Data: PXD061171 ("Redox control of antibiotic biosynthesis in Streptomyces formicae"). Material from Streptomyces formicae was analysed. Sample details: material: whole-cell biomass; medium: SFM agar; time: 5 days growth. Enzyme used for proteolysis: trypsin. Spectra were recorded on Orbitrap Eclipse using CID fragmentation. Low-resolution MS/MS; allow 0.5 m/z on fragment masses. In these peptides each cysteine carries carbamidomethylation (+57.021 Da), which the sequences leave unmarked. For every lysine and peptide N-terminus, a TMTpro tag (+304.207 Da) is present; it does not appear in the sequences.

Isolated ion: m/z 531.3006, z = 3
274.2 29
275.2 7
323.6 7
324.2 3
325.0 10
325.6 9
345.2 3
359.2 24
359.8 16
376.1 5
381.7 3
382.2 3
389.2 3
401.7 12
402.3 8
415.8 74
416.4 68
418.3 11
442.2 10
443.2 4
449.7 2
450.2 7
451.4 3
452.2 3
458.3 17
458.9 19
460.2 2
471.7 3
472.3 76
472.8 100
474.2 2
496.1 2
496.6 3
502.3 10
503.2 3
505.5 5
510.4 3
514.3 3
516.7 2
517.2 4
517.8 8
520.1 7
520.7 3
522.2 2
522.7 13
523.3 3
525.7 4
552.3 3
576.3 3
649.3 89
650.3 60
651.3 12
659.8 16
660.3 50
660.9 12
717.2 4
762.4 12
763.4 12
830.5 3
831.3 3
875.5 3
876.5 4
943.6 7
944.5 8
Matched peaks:
- y2, 274.2
- y3, 389.2
- y4, 552.3
- y5, 649.3
- y5^2+, 325.0
- y6, 762.4
- y6^2+, 381.7
- y7, 875.5
- y9^2+, 502.3
- b1, 442.2
- b4^2+, 359.2
- b5, 830.5
- b5^2+, 415.8
- b6, 943.6
- b6^2+, 472.3
- b9^2+, 660.3
Putative IDs:
#1 HFGALLPYDVR (prob. 99%)
Precursor error: -2.7 ppm; Explained intensity: 44%; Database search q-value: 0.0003; Protein match: Chaperone protein HtpG (KY5_5619c, A0A291QGJ1); Location: 182-192; Species: Streptomyces formicae; Neutral mass: 1590.880 Da; Order taken from the database: G3-A4, V10-R11